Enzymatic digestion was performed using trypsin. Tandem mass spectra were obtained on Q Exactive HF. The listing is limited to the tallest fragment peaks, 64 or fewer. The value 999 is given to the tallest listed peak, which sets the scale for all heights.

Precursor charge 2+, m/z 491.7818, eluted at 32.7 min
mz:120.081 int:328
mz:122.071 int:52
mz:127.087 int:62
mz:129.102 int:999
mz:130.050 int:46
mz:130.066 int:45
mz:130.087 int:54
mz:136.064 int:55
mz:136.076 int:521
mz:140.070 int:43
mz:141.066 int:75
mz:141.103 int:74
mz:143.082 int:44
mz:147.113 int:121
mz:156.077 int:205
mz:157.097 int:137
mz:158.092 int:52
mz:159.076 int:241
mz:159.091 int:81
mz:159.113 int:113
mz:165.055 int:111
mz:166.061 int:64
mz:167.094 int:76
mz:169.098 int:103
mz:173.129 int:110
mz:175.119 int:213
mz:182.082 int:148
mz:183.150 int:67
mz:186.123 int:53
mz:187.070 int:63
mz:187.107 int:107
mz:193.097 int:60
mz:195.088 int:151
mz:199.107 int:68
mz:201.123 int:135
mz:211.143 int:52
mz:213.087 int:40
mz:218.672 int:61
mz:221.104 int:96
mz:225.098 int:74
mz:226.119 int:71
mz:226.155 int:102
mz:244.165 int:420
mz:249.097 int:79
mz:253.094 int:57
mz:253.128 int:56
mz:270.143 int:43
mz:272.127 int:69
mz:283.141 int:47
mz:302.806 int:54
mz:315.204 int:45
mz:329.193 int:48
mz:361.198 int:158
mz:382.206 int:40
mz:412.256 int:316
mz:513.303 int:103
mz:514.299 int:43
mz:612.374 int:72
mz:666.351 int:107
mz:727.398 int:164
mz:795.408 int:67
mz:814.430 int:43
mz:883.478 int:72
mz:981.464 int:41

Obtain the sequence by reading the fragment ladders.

The precursor sits at m/z 491.7818 with charge 2+, so the neutral mass is 981.549 Da.

Start at 19.018 (water plus a proton) and follow the y series from the C-terminus:
y1 147.113: +128.095 = K
y2 244.165: +97.052 = P
y3 315.204: +71.039 = A
y4 412.256: +97.052 = P
y5 513.303: +101.047 = T
y6 612.374: +99.071 = V
y7 727.398: +115.024 = D
From the last y ion to the whole peptide (MH+): 255.16 = possibly R + V

Sequence with mass gaps: <255.16>DVTPAPK.

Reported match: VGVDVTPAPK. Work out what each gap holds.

The gap of 255.16 is VGV, calculated 255.158.
Whole peptide: calculated 981.549 Da, measured 981.549.

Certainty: near certain, 99%
Fragment matches: 129.102 [a2], 130.087 [y1-NH3], 147.113 [y1], 157.097 [b2], 226.155 [y2-H2O], 244.165 [y2], 270.143 [int(TPA)], 315.204 [y3], 412.256 [y4], 513.303 [y5], 612.374 [y6], 727.398 [y7]